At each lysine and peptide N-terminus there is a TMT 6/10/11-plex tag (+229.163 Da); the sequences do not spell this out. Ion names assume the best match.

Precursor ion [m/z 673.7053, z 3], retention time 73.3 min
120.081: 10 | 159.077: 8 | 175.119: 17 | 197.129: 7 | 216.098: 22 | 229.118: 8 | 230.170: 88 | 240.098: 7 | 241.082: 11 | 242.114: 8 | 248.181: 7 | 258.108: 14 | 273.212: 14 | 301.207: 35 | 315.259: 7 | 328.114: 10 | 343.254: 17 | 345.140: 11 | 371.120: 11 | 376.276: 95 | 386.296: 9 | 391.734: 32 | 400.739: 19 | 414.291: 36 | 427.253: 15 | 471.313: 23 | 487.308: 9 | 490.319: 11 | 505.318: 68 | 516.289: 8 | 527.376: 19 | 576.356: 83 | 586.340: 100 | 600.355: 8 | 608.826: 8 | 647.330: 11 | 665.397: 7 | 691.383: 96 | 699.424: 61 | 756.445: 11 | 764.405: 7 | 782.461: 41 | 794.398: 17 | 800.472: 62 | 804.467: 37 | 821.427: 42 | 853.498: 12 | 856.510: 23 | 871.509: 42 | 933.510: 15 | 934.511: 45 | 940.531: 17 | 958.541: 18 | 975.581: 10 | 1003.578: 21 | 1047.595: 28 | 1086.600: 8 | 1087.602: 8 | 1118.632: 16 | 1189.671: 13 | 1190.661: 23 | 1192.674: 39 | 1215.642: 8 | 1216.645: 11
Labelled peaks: 376.276 is y1, 505.318 is y2, 576.356 is y3, 691.383 is y4, 804.467 is y5, 933.510 is y6, 343.254 is b1, 471.313 is b2, 586.340 is b3, 699.424 is b4, 800.472 is b5, 871.509 is b6, 958.541 is b7, 1086.600 is b8, 1215.642 is b9, 487.308 is y2-H2O, 782.461 is b5-H2O, 853.498 is b6-H2O, 940.531 is b7-H2O, 315.259 is a1, 159.077 is int AS, 216.098 is int SQ, 229.118 is int DL, 240.098 is int QE-H2O, 258.108 is int QE, 345.140 is int SQE, 230.170 is tag ion, 1087.602 is b8 isotope, 1216.645 is b9 isotope
Peptide call: LQDLTASQELDAEK
ID confidence: 0.99
Modifications: only the fixed ones; Elemental formula: C81[13C]8H149N19[15N]2O31; Calculated mass: 2018.0937 Da; Intensity explained: 62%; Cleavages seen: 13 of 13; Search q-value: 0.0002; Protein: Microtubule-associated protein futsch (futsch, Q9W596); Protein positions: 952-965; Protein's organism: Drosophila melanogaster; Measured neutral mass: 2018.094 Da; Residues the ladder does not order: none

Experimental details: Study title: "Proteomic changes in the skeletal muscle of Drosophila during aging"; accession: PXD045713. The material is from Drosophila melanogaster. Sample conditions: run type: fraction series; strain: w1118; material: thorax (skeletal muscle), male; mixed conditions: age 1 week and 8 weeks; fraction: 12. Enzymatic digestion was performed using trypsin. Peptides were fragmented with HCD and the spectra were recorded on Orbitrap Fusion.